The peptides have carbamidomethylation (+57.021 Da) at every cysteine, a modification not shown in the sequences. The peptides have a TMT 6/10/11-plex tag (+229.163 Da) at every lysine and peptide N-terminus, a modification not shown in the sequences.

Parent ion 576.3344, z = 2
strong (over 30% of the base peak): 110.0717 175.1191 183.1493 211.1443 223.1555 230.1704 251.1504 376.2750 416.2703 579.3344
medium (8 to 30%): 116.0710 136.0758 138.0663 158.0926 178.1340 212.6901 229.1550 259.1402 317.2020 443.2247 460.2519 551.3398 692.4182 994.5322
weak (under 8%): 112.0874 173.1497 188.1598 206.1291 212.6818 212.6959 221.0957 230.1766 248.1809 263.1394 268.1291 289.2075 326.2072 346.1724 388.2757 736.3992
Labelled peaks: y1 +R (175.1191); y4 +PST (460.2519); y6 +YL (736.3992); b1 +S (317.2020); b2 +V (416.2703); b3 +Y (579.3344); b4 +L (692.4182); y1-NH3 (158.0926); y2-NH3 (259.1402); y3-NH3 (346.1724); y4-NH3 (443.2247); a1 (289.2075); a2 (388.2757); a3 (551.3398); immonium R-NH3 (112.0874); immonium Y (136.0758); whole tag (230.1704)
Likeliest peptide: SVYLPSTR [very high]
Modifications: only the fixed ones; Theoretical neutral mass: 1150.6549 Da; Backbone bonds with an ion: 5 of 7; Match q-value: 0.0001; From protein: LD30155p (lost, Q9VN21); Order not fixed by the main ion series: P5-T7

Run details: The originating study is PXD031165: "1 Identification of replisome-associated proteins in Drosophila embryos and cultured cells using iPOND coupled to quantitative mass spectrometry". Organism of origin: Drosophila melanogaster. Conditions of this sample: material: whole embryos; time: 3-5 h after egg laying (post-MZT); extract: iPOND streptavidin pull-down of EdU-labelled nascent chromatin; multiplexed conditions: EdU pulse and thymidine chase replicates. Cleavage enzyme: trypsin. The experiment used HCD for fragmentation.